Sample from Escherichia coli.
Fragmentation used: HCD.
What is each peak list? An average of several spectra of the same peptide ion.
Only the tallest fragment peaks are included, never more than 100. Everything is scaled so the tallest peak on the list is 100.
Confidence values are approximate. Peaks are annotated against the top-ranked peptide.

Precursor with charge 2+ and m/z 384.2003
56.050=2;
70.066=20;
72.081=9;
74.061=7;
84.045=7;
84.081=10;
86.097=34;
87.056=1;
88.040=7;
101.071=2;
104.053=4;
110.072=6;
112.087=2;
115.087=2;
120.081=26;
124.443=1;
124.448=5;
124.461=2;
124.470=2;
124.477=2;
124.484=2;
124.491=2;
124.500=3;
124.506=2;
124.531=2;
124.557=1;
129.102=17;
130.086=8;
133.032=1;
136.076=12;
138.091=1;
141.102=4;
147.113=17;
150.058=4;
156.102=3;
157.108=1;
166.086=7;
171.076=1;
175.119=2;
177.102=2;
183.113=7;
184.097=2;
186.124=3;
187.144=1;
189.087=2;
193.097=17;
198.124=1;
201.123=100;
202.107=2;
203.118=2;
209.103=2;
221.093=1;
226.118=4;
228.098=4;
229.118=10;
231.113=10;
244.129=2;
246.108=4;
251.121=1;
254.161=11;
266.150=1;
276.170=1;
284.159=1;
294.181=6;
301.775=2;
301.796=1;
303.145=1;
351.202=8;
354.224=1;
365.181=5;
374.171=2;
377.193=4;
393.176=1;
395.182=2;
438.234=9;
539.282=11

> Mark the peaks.
74.061 imm(T), 84.081 imm(K-NH3), 86.097 imm(L/I), 88.040 a1, 120.081 imm(F), 129.102 y1-H2O, 130.086 y1-NH3, 147.113 y1, 171.076 internal TS-H2O, 189.087 internal TS, 201.123 a2, 228.098 internal TSG-H2O, 229.118 b2, 246.108 internal TSG, 276.170 y2-H2O, 294.181 y2, 351.202 y3, 393.176 internal TSGF, 438.234 y4, 539.282 y5

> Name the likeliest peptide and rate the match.
DLTSGFK (prob. 99%)

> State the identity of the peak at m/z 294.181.
Ion: y2. m/z: 294.181. Corresponds to the last 2 residues (FK), charge 1+.

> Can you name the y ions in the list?
y1, y2, y3, y4 and y5.

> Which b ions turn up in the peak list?
b2.